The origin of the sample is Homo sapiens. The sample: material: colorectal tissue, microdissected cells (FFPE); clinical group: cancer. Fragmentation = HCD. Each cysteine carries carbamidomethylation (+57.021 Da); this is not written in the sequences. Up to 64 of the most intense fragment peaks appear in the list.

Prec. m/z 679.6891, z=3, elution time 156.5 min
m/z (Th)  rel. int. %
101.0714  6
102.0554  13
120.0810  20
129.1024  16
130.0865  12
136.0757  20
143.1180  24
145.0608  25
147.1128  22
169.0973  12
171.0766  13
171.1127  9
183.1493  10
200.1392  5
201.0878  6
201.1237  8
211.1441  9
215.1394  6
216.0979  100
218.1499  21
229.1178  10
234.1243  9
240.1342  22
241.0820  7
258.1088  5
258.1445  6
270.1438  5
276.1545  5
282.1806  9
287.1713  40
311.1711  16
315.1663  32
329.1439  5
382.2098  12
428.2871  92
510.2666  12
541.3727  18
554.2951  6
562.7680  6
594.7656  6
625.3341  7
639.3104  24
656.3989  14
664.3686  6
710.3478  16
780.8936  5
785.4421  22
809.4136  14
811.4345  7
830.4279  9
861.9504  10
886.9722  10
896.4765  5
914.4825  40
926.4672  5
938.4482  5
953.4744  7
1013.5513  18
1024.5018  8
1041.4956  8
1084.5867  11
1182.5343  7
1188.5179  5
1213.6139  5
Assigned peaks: 147.1128 = y1 +K; 218.1499 = y2 +A; 428.2871 = y4 +PI; 541.3727 = y5 +I; 656.3989 = y6 +D; 785.4421 = y7 +E; 914.4825 = y8 +E; 1013.5513 = y9 +V; 1084.5867 = y10 +A; 861.9504 = y17^2; 145.0608 = b2 +SG; 216.0979 = b3 +A; 315.1663 = b4 +V; 554.2951 = b7 +PAA; 625.3341 = b8 +A; 953.4744 = b11 +AQE; 1024.5018 = b12 +A; 129.1024 = y1-H2O; 130.0865 = y1-NH3; 200.1392 = y2-H2O; 201.1237 = y2-NH3; 896.4765 = y8-H2O; 287.1713 = a4; 143.1180 = int AV-CO; 169.0973 = int PA; 171.1127 = int AV; 183.1493 = int IP-CO; 201.0878 = int EA; 211.1441 = int IP; 229.1178 = int VE; 240.1342 = int PAA; 258.1088 = int QE; 282.1806 = int PIA; 311.1711 = int PAAA; 329.1439 = int AQE; 382.2098 = int PAAAA; 510.2666 = int PAAAAQ; 101.0714 = immonium Q; 102.0554 = immonium E
Match: SGAVPAAAAQEAVEEDIPIAK [very strong]
Mods: none; Chemical formula: C88H145N23O32; Mass error: +1.4 ppm; Explained intensity: 76%; Bond coverage: 14 of 20; Source protein: Large ribosomal subunit protein bL12m (MRPL12, P52815); Residues: 105-125; Neutral mass: 2036.045 Da